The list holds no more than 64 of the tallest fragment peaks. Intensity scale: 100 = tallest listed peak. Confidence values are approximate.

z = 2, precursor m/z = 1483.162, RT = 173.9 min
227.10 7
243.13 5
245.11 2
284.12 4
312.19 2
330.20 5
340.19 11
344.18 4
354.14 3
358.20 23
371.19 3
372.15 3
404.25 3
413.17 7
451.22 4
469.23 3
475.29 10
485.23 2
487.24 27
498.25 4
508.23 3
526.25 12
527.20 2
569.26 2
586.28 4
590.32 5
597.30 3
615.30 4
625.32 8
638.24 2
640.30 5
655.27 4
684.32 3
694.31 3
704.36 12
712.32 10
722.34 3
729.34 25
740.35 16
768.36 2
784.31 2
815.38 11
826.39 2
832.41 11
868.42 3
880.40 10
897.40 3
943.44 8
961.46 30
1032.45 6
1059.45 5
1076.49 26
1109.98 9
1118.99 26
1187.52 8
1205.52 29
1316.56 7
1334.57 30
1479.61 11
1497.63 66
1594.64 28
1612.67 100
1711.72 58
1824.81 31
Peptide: [+42.0106]-TTLEQNPADELVDYEEDEQNDAKEK, 0.99
Elemental formula: C123H189N31O54
Calculated mass: 2964.2996 Da
Share of listed intensity explained: 90%
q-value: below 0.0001
Protein match: RNA helicase (BN1205_037430, B9Q0C6)
Location: 2-26
Species: Toxoplasma gondii
Neutral mass: 2964.309 Da
Peaks accounted for: b2-18 at 227.10, b2 at 245.11, internal PAD at 284.12, a3 at 330.20, b3-18 at 340.19, internal TLE at 344.18, internal EQN-18 at 354.14, b3 at 358.20, internal LEQ at 371.19, internal EQN at 372.15, y3 at 404.25, internal PADE at 413.17, b4-18 at 469.23, y4 at 475.29, internal LEQN at 485.23, b4 at 487.24, internal PADEL at 526.25, y5 at 590.32, b5 at 615.30, internal PADELV at 625.32, y6 at 704.36, b6-17 at 712.32, b6 at 729.34, y7-17 at 815.38, b7 at 826.39, y7 at 832.41, b8-17 at 880.40, y8-18 at 943.44, y8 at 961.46, y9-17 at 1059.45, y9 at 1076.49, y19-18^2+ at 1109.98, y19^2+ at 1118.99, y10-18 at 1187.52, y10 at 1205.52, y11-18 at 1316.56, y11 at 1334.57, y12-18 at 1479.61, y12 at 1497.63, y13-18 at 1594.64, y13 at 1612.67, y14 at 1711.72, y15 at 1824.81

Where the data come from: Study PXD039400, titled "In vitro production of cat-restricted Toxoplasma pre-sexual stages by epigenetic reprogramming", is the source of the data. Species in the dataset: Homo sapiens and Toxoplasma gondii RH. Sample conditions: strain: RH AP2XII-1 mAID / AP2XI-2 mAID; material: infected human foreskin fibroblast cells; genotype: AP2XII-1 and AP2XI-2 conditional double knockdown (auxin-inducible degron); treatment: indole-3-acetic acid (AP2 depletion); time: 48 h; medium: DMEM with 10% fetal bovine serum. The peptides result from digestion with trypsin. Mass spectrometer: Q Exactive HF.